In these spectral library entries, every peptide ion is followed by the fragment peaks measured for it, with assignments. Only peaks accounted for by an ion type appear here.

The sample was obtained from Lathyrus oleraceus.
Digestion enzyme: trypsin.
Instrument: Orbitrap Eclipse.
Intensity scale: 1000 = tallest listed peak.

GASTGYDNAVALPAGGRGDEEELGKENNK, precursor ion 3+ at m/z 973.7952
```text
136.08:47 "Imm-Y",
299.14:70 "b4-H2O",
301.11:41 "internal-DNA",
375.20:89 "y3",
504.24:83 "y4",
689.36:93 "y6",
802.45:55 "y7",
816.39:56 "y15++",
820.32:52 "b9-NH3",
837.34:45 "b9",
891.42:85 "y17-H2O++",
891.92:203 "y17-NH3++",
900.43:1000 "y17++",
948.46:68 "y18-NH3++",
956.97:288 "y18++",
983.98:124 "y19-NH3++",
992.49:706 "y19++",
1033.51:87 "y20-NH3++",
1042.03:406 "y20++",
1077.55:183 "y21++",
1126.06:47 "y22-NH3++",
1134.57:199 "y22++",
1183.56:84 "y23-NH3++",
1189.57:52 "y10",
1192.08:252 "y23++",
1273.61:90 "y24++",
1293.60:59 "y25-NH3++",
1302.12:216 "y25++",
1352.64:42 "y26++",
1799.85:67 "y17"
```
Estimated probability: 99%